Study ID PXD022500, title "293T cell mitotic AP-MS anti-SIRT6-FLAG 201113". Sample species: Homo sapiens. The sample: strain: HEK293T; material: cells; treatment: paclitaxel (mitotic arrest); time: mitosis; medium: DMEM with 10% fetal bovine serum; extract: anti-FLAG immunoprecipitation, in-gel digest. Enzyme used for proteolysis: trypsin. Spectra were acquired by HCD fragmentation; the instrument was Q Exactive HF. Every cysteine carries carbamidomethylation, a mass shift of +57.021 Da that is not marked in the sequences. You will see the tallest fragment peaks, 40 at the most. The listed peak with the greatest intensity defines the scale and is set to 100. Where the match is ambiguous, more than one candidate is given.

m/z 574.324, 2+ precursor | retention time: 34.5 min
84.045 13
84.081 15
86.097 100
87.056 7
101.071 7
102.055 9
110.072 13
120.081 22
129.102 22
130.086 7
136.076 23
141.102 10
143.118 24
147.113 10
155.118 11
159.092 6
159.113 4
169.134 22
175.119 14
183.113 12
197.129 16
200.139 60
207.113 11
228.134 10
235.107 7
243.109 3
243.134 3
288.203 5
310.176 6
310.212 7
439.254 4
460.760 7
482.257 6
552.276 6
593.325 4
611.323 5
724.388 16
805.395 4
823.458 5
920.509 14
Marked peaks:
* 147.113 = y1
* 310.176 = y2
* 482.257 = y4
* 724.388 = y6
* 823.458 = y7
* 920.509 = y8
* 460.760 = y8^2+
* 228.134 = b2
* 129.102 = y1-H2O
* 130.086 = y1-NH3
* 87.056 = a1
* 200.139 = a2
* 169.134 = internal PV-CO
* 197.129 = internal PV
* 207.113 = internal AY-CO
* 235.107 = internal AY
* 243.134 = internal LE
* 310.212 = internal IPV
* 439.254 = internal PVLE
* 84.045 = imm. E-H2O
* 84.081 = imm. K-NH3
* 86.097 = imm. L/I
* 102.055 = imm. E
* 136.076 = imm. Y
Ranked matches:
1. NIPVLETAYK - near certain
Mods: none; Formula: C53H86N12O16; Calculated monoisotopic mass: 1146.6285 Da; Intensity explained: 73%; Backbone bonds with an ion: 6 of 9; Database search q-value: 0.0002; Source protein: Serine/threonine-protein kinase SMG1 (SMG1, Q96Q15); Species: Homo sapiens; Neutral mass: 1146.633 Da; Residues whose order the peaks leave open: N1-I2, L5-E6, T7-A8